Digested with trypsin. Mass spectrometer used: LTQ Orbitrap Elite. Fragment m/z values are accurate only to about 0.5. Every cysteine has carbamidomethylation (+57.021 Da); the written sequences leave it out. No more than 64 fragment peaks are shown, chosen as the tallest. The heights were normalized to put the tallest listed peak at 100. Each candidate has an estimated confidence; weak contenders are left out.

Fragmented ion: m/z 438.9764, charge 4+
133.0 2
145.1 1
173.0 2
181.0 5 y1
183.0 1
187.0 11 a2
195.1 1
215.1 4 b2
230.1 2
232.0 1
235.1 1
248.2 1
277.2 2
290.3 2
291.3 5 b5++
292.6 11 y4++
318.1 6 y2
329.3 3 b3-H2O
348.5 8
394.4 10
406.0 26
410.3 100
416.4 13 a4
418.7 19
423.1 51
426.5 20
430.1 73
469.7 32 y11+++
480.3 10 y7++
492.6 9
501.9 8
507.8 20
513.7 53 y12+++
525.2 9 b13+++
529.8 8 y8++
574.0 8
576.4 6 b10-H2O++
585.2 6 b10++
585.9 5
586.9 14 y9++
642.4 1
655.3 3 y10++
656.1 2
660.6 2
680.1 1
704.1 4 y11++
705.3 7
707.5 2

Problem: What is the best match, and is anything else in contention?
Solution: DVK(+4.03)PHNVM(+15.99)IDHEHR(+6.02)
Conf.: 99%

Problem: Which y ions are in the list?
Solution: y1, y2, y4, y7, y8, y9, y10, y11 and y12.

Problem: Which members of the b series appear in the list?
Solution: b2, b5, b10 and b13.

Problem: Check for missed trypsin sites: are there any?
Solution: No.